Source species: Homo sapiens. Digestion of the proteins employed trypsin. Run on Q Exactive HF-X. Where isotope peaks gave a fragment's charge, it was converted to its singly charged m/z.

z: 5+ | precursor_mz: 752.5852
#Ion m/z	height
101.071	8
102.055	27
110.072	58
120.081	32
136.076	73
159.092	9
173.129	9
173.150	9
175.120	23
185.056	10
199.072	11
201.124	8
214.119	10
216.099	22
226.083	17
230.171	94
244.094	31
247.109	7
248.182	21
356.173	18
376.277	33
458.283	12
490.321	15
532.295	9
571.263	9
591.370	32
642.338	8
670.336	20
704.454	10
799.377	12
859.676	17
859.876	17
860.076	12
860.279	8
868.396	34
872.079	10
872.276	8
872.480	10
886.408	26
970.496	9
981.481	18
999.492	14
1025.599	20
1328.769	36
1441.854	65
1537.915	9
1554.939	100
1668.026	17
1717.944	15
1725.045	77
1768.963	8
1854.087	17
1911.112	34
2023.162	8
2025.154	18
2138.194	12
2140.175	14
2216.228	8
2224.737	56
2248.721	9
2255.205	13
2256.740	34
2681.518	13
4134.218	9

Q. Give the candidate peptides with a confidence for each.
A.
* FAHTNVESLVNEYDDNGEGIILFRPSHLTNK[TMT6plex]: firm, 99%

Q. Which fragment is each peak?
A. 1554.94 y11; 230.17 tag ion; 1725.05 y13; 136.08 immonium Y; 1441.85 y10; 110.07 immonium H; 1328.77 y9; 1911.11 y15; 868.40 b8-H2O; 376.28 y1; 591.37 y3; 120.08 immonium F; 244.09 int(NE); 102.06 immonium E; 886.41 b8; 216.10 int(TN); 670.34 b6; 1025.60 y7; 356.17 b3; 2025.15 y16; 981.48 b9-H2O; 226.08 int(NE-H2O); 1854.09 y14; 1668.03 y12; 490.32 y2; 2140.18 y17; 999.49 b9; 2255.21 y18; 799.38 b7; 214.12 int(NV); 704.45 y4; 1537.92 y11-NH3; 173.13 int(SL-CO); 571.26 b5; 201.12 int(SL); 642.34 a6

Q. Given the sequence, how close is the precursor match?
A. That is an error of -0.2 ppm, since the calculated m/z is 752.5853.

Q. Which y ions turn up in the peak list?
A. y1, y2, y3, y4, y7, y9, y10, y11, y12, y13, y14, y15, y16, y17 and y18.

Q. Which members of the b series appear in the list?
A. b3, b5, b6, b7, b8 and b9.